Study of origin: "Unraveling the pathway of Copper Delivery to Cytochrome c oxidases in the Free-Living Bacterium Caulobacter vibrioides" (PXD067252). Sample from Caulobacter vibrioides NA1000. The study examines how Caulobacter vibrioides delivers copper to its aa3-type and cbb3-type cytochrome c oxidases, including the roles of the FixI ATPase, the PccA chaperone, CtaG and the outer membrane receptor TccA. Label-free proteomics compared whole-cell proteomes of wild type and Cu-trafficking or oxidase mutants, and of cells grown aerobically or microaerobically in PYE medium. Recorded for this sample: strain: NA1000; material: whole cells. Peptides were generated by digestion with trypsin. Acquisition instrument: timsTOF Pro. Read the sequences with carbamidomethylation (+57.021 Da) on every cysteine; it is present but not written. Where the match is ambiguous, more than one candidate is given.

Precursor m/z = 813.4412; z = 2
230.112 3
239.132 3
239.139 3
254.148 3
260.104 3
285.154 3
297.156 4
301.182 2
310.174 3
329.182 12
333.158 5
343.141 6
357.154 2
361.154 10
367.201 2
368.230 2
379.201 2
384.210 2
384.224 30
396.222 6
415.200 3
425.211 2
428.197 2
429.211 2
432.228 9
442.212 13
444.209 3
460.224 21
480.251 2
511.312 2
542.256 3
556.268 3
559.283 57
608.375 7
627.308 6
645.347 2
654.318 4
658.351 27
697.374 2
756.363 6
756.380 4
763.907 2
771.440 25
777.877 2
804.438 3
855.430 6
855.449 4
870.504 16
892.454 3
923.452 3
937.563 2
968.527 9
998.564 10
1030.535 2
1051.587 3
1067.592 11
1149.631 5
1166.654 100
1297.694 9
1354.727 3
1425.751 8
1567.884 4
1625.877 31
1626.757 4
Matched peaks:
559.283: y5+
658.351: y6+ +V
771.440: y7+ +I
870.504: y8+ +V
998.564: y9+ +Q
1166.654: y11+ +PA
1297.694: y12+ +M
1354.727: y13+ +G
1425.751: y14+ +A
763.907: y15++ +T
329.182: b4+
460.224: b5+ +M
756.363: b8+ +PAQ
968.527: b10+ +VI
1067.592: b11+ +V
542.256: y5-NH3+
1051.587: y10-H2O+
1149.631: y11-NH3+
254.148: b3-H2O+
442.212: b5-H2O+
432.228: a5+
804.438: p-H2O++
1625.877: p+
230.112: TAG internal
260.104: AGM internal
297.156: PAQ internal
361.154: TAGM internal
396.222: PAQV internal
428.197: MPAQ internal
608.375: PAQVIV internal
Best hit: VTAGMPAQVIVPTGER
How sure: 99%
Chemical formula: C70H120N20O22S
Calculated monoisotopic mass: 1624.8607 Da
Matched intensity: 77%
Bonds covered: 10 of 15
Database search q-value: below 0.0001
Source protein: Membrane fusion protein (MFP) family protein (rsaE, A0A0H3C6E1)
Organism: Caulobacter vibrioides
Precursor neutral mass: 1624.868 Da
Residues the ladder does not order: P6-A7, P12-R16